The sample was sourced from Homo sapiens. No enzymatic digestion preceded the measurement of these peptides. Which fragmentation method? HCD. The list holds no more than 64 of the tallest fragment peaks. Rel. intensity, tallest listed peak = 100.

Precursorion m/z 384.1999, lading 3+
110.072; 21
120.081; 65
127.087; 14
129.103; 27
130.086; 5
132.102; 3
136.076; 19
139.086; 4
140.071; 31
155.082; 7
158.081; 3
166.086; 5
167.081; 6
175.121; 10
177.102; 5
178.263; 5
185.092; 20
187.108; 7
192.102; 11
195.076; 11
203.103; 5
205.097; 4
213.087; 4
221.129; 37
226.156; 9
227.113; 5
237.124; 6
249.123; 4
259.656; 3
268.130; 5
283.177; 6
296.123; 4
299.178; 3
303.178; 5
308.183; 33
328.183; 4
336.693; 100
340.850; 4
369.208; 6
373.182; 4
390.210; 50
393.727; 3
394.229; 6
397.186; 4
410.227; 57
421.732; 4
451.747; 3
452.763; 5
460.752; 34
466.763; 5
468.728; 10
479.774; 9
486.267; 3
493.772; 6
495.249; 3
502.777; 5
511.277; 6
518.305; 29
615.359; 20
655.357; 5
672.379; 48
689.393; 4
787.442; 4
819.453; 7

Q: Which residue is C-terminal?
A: Arginine, R.

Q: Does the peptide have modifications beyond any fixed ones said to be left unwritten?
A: No, none.

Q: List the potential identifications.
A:
1. ETTFGPKSQR 99%

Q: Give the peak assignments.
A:
- 175.121: y1
- 303.178: y2
- 390.210: y3
- 518.305: y4
- 259.656: y4^2+
- 615.359: y5
- 308.183: y5^2+
- 672.379: y6
- 336.693: y6^2+
- 819.453: y7
- 410.227: y7^2+
- 460.752: y8^2+
- 511.277: y9^2+
- 373.182: y3-NH3
- 299.178: y5-H2O^2+
- 655.357: y6-NH3
- 328.183: y6-NH3^2+
- 451.747: y8-H2O^2+
- 213.087: b2-H2O
- 203.103: a2
- 127.087: int. GP-CO
- 155.082: int. GP
- 177.102: int. FG-CO
- 205.097: int. FG
- 221.129: int. TF-CO
- 226.156: int. PK
- 249.123: int. TF
- 283.177: int. GPK
- 120.081: imm F